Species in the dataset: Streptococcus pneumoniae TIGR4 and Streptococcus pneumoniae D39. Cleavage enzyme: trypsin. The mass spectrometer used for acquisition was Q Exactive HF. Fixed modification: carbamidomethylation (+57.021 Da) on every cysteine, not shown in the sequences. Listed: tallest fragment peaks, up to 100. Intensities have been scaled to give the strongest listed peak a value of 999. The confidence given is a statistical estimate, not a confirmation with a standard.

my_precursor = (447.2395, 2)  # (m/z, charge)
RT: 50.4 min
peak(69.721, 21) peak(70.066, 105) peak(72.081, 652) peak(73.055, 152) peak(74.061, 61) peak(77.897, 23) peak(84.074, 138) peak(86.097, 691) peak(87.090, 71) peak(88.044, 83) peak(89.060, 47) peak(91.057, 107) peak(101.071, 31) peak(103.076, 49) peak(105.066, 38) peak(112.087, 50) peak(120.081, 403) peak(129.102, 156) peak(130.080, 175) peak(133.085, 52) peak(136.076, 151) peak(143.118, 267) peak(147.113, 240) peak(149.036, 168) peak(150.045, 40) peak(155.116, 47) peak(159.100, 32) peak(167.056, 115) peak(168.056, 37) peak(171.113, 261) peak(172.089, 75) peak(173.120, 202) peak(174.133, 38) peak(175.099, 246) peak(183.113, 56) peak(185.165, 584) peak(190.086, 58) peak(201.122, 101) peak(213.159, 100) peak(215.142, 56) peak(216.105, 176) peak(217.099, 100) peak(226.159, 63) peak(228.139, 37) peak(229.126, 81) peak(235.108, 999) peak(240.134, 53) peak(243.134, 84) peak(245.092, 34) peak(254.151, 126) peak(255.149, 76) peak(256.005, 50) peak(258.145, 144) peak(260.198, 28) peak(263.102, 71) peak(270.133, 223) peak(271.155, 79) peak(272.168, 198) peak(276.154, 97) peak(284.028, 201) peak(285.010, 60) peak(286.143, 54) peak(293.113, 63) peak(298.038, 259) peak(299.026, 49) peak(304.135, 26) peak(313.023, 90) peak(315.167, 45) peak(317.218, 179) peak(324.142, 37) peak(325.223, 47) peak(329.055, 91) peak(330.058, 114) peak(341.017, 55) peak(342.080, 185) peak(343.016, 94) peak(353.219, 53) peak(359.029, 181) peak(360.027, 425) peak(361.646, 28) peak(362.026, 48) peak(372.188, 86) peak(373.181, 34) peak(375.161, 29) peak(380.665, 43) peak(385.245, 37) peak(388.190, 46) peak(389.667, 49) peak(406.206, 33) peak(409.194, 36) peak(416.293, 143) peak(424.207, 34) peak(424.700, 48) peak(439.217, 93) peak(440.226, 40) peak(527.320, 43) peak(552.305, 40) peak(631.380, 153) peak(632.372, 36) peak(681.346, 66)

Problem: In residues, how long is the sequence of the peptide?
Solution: 8 residues.

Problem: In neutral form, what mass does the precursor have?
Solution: The expression (m/z − 1.00728) × 2 evaluates to 892.464 Da.

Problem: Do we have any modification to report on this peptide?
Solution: No, nothing to report.

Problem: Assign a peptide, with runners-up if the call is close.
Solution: DFSQVGIK 98%

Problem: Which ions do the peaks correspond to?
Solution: V immonium 72.08, L/I immonium 86.10, Q immonium 101.07, F immonium 120.08, y1-H2O 129.10, y1 147.11, a2 235.11, b2-H2O 245.09, y2 260.20, b2 263.10, internal-SQV 315.17, y3 317.22, internal-SQVG 372.19, y4 416.29, y5-NH3 527.32, y6 631.38